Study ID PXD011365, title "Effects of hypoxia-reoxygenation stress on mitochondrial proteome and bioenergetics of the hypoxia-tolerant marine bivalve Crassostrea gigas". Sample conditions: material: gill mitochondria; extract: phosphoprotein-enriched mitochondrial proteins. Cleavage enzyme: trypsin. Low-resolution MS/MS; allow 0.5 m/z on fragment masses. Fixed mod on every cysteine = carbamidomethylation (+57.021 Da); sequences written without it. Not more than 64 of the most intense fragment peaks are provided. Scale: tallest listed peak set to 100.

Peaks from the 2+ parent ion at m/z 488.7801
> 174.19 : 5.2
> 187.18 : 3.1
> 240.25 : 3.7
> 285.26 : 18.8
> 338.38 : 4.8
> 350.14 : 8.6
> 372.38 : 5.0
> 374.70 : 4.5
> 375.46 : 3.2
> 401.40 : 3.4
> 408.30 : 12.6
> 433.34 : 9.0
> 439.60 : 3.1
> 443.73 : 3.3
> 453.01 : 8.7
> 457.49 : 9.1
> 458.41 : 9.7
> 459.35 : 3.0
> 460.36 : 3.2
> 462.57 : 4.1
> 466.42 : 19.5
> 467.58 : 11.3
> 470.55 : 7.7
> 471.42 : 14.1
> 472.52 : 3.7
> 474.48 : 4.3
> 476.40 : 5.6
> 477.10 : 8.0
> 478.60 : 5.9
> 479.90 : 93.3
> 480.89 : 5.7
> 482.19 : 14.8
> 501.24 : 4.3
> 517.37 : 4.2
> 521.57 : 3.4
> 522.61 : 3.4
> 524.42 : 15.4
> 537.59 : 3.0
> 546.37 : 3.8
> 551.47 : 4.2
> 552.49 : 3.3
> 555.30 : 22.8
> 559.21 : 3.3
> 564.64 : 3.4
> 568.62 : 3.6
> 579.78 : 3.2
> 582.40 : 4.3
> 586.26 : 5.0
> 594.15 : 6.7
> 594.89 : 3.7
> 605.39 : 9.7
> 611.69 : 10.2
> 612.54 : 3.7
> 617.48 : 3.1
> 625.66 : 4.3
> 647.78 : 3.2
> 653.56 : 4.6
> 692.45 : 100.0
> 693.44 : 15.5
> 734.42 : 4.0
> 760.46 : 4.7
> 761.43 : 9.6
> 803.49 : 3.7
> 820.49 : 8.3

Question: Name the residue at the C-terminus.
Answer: R, that is, arginine.

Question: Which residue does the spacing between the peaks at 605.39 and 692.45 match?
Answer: That is a gap of 87.06, so it matches serine (S) (residue mass 87.03).

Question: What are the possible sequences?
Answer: RKSETSLR
Assignment confidence: 0.98

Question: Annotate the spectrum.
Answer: 476.40 -> y4, 605.39 -> y5, 692.45 -> y6, 820.49 -> y7, 285.26 -> b2, 372.38 -> b3, 501.24 -> b4, 458.41 -> y4-H2O, 803.49 -> y7-NH3, 479.90 -> p-H2O++, 693.44 -> y6 M+1

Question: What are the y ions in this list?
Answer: y4, y5, y6 and y7.

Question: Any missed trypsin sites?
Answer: Missed after R1 and K2; count 2.

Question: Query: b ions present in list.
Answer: b2, b3 and b4.